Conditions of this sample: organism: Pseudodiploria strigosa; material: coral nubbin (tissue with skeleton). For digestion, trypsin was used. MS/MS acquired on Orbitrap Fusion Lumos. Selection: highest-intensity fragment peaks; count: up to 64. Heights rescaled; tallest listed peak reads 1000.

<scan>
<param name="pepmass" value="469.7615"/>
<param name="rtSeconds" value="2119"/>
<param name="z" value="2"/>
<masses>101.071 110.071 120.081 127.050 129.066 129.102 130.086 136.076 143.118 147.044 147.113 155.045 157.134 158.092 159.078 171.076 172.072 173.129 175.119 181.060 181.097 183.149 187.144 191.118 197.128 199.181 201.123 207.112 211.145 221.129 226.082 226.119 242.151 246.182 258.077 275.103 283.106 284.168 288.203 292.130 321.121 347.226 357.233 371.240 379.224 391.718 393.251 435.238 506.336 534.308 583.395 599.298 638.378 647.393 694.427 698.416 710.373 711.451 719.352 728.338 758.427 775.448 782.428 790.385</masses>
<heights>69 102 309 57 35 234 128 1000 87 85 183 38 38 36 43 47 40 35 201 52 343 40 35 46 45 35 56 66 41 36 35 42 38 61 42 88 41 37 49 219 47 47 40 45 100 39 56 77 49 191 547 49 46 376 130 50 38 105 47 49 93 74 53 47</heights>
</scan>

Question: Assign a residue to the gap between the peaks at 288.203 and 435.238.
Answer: Gap of 147.035 observed, consistent with residue mass 147.035 for methionine (M) with oxidation.

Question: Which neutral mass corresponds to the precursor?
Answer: 937.508 Da, i.e. (m/z − 1.00728) × 2.

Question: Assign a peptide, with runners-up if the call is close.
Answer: YQIVM[Oxidation]IR
Confidence in the match: 99%
Close rivals: none

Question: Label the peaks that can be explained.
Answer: Imm-Q (101.071) | Imm-Y (136.076) | y1-17 (158.092) | y1 (175.119) | b2-17 (275.103) | y2 (288.203) | b2 (292.130) | y3-64 (371.240) | y3 (435.238) | y4 (534.308) | y5-64 (583.395) | y5 (647.393) | y6-64 (711.451) | y6-17 (758.427) | y6 (775.448)

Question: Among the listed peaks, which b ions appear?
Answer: b2.

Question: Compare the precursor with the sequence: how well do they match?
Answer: We calculate m/z 469.7600, so the error is +3.1 ppm.

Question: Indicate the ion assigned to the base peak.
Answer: Ion: Imm-Y. m/z: 136.076. Corresponds to the immonium ion of tyrosine.

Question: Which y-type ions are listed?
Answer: y1, y2, y3, y4, y5 and y6.